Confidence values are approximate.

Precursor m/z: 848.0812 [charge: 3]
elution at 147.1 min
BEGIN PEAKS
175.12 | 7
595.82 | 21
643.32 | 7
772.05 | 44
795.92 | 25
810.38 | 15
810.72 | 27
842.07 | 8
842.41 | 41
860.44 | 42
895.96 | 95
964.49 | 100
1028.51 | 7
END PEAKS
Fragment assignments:
964.49  y18²⁺
895.96  y17²⁺
860.44  y16²⁺
842.41  precursor-NH3³⁺
795.92  y15²⁺
595.82  y11²⁺
842.07  precursor-H2O³⁺
175.12  y1
1028.51  y19²⁺
Rank 1: IDEEQHAESALEAGGYRFPAPVR - probable, 90%
PTMs: none; Molecular formula: C111H168N32O37; Calculated monoisotopic mass: 2541.2248 Da; Precursor error: -1.2 ppm; Explained intensity: 79%; Bonds covered: 7 of 22; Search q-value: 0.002; Order not fixed by the main ion series: I1-E4, S9-E12, A13-V22

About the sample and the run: The material is from Pseudomonas putida KT2440. Experimental condition: strain: PaW85 (KT2440 isogenic); material: whole cells; genotype: rluA deletion; medium: M9 glucose + casamino acids; time: mid-log phase. Proteolysis: trypsin. For these measurements the instrument was LTQ Orbitrap XL.